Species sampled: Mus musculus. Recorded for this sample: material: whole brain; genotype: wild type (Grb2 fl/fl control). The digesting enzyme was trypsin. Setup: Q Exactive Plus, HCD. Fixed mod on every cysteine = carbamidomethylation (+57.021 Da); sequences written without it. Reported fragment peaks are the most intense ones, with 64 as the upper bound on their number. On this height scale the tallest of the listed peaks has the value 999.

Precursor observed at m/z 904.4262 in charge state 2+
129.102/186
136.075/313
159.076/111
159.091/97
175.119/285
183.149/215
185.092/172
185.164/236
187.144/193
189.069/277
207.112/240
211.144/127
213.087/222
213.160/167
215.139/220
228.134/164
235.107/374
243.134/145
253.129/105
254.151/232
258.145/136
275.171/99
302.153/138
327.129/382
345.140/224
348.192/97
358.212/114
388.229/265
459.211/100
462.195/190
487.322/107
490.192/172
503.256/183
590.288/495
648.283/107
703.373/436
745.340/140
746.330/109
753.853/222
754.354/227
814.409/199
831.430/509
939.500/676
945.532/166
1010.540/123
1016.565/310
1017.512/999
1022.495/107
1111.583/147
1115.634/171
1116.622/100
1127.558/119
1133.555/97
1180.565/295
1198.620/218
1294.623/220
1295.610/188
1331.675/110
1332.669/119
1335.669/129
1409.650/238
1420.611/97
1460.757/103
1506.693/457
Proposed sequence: MGLPDNYWQLSDVNR - very strong, 99%
PTMs: none; Chemical formula: C79H118N22O25S; Monoisotopic mass: 1806.8359 Da; Observed mass: 1806.838 Da; Stretches of unproven order: M1-G2, V13-N14
Annotation: 1017.512 y(8)+ | 831.430 y(7)+ | 590.288 y(5)+ | 1506.693 y(12)+ | 703.373 y(6)+ | 327.129 internal-PDN | 136.075 imm(Y) | 1180.565 y(9)+ | 175.119 y(1)+ | 189.069 b(2)+ | 388.229 y(3)+ | 1409.650 y(11)+ | 754.354 y(12)++ isotope | 213.087 internal-PD | 753.853 y(12)++ | 1294.623 y(10)+ | 183.149 internal-LP-CO | 814.409 y(7)-NH3+ | 503.256 y(4)+ | 185.092 internal-PD-CO | 490.192 internal-PDNY | 745.340 y(12)-NH3++ | 302.153 b(3)+ | 211.144 internal-LP | 1420.611 b(12)+ | 159.091 imm(W)